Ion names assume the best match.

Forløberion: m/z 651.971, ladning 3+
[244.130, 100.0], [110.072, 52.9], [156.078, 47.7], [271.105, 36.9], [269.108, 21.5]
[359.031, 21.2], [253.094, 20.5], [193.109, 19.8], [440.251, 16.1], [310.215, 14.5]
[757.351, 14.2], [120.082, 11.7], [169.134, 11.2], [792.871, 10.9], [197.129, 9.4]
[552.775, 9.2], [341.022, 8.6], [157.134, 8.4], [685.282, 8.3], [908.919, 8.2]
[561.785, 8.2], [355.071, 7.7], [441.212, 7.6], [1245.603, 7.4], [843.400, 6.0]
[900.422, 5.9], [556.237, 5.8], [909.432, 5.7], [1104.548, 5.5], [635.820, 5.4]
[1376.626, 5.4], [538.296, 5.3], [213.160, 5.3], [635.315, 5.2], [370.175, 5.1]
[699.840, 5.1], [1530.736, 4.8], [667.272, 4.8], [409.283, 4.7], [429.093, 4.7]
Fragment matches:
imm. H: 110.072
imm. F: 120.082
y1: 156.078
y2-H2O: 253.094
b2: 269.108
y2: 271.105
y3: 370.175
y4: 441.212
b4: 538.296
b12-H2O 2+: 552.775
y5: 556.237
b12 2+: 561.785
b13 2+: 635.315
b13 2+ 13C: 635.820
y6-H2O: 667.272
y6: 685.282
b14 2+: 699.840
b15 2+: 757.351
b16 2+: 792.871
y17 2+: 843.400
y18 2+: 908.919
b12-H2O: 1104.548
Peptide: HMLRPAGGGGSTFEDAVDH (prob. 99%)
Modified residues: none; Chemical formula: C82H124N26O28S; Calculated mass: 1952.8799 Da; Source protein: TBC1 domain family member 25 (TBC1D25, Q3MII6); Residues: 469-487; Precursor neutral mass: 1952.891 Da

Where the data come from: Source species: Homo sapiens. Precursors were fragmented using HCD.